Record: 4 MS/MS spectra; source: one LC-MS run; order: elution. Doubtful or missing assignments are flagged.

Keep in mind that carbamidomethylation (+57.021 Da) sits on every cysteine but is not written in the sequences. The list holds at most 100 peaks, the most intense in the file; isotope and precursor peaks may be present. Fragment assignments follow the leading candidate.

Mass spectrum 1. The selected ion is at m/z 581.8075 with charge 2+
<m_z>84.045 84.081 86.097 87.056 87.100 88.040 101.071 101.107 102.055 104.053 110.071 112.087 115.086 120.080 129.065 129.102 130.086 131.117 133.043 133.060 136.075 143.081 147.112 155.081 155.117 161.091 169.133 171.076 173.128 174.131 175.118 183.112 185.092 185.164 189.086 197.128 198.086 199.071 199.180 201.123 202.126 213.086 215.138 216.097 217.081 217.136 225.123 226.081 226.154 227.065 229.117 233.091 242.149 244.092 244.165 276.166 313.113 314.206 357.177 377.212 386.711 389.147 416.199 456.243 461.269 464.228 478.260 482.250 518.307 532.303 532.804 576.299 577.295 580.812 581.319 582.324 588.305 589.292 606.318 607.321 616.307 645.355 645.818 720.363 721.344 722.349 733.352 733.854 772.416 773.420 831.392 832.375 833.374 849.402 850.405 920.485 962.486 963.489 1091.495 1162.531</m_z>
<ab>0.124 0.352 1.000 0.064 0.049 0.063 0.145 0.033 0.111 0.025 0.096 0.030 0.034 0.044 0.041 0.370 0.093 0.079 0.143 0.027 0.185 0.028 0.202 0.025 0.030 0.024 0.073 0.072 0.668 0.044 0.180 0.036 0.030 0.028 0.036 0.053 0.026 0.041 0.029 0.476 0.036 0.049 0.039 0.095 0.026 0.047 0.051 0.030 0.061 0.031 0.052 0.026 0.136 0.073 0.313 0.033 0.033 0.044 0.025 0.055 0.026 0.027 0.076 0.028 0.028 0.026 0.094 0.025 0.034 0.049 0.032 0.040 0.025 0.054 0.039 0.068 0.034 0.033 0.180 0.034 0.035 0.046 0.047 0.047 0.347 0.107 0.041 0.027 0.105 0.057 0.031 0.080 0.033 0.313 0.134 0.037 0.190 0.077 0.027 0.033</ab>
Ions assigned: -
Ranked matches: unassigned

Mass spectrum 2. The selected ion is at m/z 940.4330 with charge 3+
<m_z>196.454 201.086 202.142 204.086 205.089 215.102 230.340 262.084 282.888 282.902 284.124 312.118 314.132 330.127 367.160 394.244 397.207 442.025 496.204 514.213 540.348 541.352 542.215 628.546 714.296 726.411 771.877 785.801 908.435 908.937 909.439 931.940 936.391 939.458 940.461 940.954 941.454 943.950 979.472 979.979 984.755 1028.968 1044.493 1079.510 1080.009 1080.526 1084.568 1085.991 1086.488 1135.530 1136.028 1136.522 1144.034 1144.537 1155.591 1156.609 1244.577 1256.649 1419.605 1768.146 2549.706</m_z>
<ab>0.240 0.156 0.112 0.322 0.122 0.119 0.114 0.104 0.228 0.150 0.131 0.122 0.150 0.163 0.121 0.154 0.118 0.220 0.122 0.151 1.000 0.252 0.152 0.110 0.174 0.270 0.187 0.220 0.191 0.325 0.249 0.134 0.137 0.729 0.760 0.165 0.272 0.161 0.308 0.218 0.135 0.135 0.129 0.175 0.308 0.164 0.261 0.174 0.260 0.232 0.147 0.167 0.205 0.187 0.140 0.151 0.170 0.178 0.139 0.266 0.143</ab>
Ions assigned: -
Ranked matches: unknown

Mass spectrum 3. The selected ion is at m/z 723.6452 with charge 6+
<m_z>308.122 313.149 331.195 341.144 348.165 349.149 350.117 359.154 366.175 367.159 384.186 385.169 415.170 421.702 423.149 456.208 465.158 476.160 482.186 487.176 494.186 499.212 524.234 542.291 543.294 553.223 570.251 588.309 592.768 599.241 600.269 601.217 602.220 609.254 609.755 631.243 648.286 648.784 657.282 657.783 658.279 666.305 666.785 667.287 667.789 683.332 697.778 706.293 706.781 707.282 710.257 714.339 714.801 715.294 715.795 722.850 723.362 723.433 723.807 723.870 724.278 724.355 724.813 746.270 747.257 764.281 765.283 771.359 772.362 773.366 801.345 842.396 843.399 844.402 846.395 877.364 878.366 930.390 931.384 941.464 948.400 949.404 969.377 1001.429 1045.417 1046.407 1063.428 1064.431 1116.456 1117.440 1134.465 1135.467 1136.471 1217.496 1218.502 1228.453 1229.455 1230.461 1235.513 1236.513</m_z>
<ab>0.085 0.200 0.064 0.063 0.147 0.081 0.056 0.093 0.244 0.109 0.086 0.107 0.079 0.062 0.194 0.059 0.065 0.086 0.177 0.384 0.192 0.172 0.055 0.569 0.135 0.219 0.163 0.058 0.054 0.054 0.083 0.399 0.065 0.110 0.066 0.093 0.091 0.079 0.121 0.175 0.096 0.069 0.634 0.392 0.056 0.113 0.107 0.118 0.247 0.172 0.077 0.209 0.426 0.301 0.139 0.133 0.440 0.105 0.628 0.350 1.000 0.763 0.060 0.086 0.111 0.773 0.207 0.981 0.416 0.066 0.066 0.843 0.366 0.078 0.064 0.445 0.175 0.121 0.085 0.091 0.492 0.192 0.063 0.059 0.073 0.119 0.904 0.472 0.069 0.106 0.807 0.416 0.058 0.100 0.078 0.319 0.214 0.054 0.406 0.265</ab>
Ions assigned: -
Ranked matches: unknown
Part of the spectrum fits: NSTSESFSESGDVAGGDPNSPK, 3+, precursor 723.64. Ions: y3 331.195, y5 542.291, y7 714.339, y8 771.359, y9 842.396, y10 941.464, b9 969.377, b12 1228.453

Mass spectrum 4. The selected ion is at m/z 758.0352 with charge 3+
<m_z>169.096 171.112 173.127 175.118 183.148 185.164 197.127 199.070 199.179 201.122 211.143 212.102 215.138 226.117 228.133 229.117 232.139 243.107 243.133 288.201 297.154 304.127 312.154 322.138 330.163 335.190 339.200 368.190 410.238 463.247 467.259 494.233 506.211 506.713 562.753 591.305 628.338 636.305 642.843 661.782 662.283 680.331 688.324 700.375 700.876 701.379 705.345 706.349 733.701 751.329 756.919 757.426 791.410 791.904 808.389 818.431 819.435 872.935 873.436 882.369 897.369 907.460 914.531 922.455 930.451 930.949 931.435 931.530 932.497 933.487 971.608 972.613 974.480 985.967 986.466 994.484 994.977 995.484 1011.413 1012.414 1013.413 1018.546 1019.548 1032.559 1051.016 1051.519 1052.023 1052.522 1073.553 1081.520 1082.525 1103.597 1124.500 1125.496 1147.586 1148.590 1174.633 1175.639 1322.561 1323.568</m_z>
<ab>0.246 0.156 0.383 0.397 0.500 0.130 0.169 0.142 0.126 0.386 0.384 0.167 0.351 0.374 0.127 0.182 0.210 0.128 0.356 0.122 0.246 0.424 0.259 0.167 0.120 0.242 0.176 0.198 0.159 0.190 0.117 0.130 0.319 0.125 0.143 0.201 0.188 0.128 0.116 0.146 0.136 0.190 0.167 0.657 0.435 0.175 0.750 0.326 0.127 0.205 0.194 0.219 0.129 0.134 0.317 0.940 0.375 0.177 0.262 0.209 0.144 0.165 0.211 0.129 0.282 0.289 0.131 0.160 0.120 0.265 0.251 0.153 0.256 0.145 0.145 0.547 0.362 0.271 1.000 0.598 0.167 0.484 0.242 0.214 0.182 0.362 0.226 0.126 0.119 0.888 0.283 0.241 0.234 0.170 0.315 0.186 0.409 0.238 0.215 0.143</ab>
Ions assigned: -
Ranked matches: not identified

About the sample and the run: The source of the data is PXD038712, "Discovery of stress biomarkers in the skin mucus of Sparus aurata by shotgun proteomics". The sample comes from Sparus aurata. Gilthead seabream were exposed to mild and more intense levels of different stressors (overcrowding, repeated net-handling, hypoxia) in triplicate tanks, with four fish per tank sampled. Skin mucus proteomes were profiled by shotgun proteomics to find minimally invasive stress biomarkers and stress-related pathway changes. Experimental condition: material: skin mucus; treatment: hypoxia. The digesting enzyme was trypsin. What were the spectra measured on? Q Exactive.